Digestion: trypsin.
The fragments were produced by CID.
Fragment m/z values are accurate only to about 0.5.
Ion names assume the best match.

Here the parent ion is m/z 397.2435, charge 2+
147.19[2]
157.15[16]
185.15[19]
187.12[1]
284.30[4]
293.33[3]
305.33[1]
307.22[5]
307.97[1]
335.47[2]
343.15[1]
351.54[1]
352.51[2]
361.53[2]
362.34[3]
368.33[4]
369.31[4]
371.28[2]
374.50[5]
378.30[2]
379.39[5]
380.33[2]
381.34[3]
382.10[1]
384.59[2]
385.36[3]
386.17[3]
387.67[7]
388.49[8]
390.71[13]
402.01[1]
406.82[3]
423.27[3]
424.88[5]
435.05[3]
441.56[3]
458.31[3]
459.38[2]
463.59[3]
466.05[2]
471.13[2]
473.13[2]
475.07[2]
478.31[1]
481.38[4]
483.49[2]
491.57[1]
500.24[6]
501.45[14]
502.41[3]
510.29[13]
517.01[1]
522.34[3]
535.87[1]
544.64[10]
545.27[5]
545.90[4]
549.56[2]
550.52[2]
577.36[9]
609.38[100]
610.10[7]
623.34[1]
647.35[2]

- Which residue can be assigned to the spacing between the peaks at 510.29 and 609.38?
  The peaks are 99.09 apart, matching valine (V) with residue mass 99.07.

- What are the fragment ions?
  147.19: y1, 423.27: y3, 510.29: y4, 609.38: y5, 185.15: b2, 284.30: b3, 157.15: a2, 388.49: precursor-H2O++

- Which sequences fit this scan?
  AIVSYLK - highly likely, 95%

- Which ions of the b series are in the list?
  b2 and b3.

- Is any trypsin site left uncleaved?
  Missed sites: 0.